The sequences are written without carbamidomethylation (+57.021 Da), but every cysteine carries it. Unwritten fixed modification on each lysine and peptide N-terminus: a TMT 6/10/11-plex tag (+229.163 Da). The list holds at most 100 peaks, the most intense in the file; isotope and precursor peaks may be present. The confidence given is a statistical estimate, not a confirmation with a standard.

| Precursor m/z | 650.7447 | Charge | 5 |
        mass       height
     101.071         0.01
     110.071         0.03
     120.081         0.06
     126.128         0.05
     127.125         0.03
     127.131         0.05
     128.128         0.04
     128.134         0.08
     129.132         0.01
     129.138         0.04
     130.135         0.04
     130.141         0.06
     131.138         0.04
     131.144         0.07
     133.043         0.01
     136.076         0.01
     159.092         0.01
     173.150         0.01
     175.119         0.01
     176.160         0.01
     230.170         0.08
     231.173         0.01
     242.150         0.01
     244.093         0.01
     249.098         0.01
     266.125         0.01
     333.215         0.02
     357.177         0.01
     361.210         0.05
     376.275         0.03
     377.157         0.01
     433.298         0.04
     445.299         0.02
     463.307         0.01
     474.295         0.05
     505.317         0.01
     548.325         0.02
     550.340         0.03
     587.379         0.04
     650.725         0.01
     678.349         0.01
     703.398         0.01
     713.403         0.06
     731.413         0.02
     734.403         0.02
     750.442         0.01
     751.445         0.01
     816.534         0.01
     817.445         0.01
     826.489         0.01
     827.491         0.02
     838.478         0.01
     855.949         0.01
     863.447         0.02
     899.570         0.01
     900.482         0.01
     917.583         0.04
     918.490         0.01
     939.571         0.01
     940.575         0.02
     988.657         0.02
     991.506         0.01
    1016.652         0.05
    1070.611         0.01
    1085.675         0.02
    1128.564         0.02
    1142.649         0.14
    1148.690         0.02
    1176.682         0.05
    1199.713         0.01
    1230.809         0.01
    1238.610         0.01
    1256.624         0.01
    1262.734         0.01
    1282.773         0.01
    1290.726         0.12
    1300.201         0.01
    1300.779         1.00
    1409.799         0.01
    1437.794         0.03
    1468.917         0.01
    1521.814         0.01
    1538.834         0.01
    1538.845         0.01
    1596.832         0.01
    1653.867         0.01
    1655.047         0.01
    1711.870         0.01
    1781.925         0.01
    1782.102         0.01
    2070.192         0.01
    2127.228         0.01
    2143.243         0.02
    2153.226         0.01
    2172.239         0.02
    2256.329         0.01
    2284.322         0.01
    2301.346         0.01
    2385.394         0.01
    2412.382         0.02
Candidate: KTQTVCNFTDGALVQHQEWDGK, 0.99
Molecular formula: C134[13C]12H228N35[15N]3O43S
Precursor error: +0.4 ppm
Cleavages seen: 19 of 21
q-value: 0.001
Assigned peaks: {"1290.726": "b7", "128.134": "reporter", "230.170": "tag ion", "131.144": "reporter", "130.141": "reporter", "120.081": "imm. F", "1176.682": "b6", "127.131": "reporter", "126.128": "reporter", "1016.652": "b5", "128.128": "reporter", "130.135": "reporter", "917.583": "b4", "131.138": "reporter", "129.138": "reporter", "433.298": "y2", "376.275": "y1", "110.071": "imm. H", "127.125": "reporter", "1437.794": "b8", "1128.564": "y7", "548.325": "y3", "734.403": "y4", "863.447": "y5", "988.657": "a5", "1148.690": "a6", "1238.610": "y8-H2O", "991.506": "y6", "816.534": "b3", "244.093": "int DGA", "1409.799": "a8", "1711.870": "y13", "1521.814": "b9-NH3", "1262.734": "a7", "159.092": "imm. W", "133.043": "imm. C(cam)", "231.173": "tag ion 13C", "855.949": "b11 2+", "1256.624": "y8", "899.570": "b4-H2O", "1653.867": "b10", "1596.832": "y12", "129.132": "reporter", "101.071": "imm. Q", "1538.845": "b9", "678.349": "y9 2+", "1781.925": "b12", "242.150": "int GAL", "357.177": "int DGAL"}

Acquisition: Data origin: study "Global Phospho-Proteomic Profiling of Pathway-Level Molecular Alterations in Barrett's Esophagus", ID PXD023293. Organism of origin: Homo sapiens. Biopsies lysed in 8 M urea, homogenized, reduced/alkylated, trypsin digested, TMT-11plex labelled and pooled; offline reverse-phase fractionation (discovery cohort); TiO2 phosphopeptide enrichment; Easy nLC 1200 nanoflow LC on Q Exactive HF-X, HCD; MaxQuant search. Sample details: material: esophageal biopsy; multiplexed: Barrett's esophagus, paired adjacent normal and non-Barrett's control biopsies. Protease: trypsin. The instrument in this experiment was Q Exactive HF-X. Processing: isotope clusters collapsed and converted to charge 1; other peaks left as measured.